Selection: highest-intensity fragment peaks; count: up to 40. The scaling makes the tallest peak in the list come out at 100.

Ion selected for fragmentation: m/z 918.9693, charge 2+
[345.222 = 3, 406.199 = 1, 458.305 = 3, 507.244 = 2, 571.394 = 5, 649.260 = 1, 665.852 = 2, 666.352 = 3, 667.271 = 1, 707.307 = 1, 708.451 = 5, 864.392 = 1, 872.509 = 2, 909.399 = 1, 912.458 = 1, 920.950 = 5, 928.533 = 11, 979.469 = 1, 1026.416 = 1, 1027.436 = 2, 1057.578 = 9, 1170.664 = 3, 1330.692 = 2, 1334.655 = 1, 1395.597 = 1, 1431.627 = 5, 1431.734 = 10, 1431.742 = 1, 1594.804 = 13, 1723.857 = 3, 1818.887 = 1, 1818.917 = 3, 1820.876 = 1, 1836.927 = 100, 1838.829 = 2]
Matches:
1. IEYTC(cam)IEGYHLIGIR (prob. 99%)
Precursor error: +0.0 ppm
Share of listed intensity explained: 80%
Bonds covered: 11 of 14
Peak assignments:
345.222 y3
406.199 b3
458.305 y4
507.244 b4
571.394 y5
649.260 b5-H2O
665.852 y11^2
667.271 b5
708.451 y6
909.399 b7
928.533 y8
1057.578 y9
1170.664 y10
1330.692 y11
1431.742 y12
1594.804 y13
1723.857 y14
1836.927 precursor

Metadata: The digest was prepared with trypsin. Instrument | timsTOF Pro.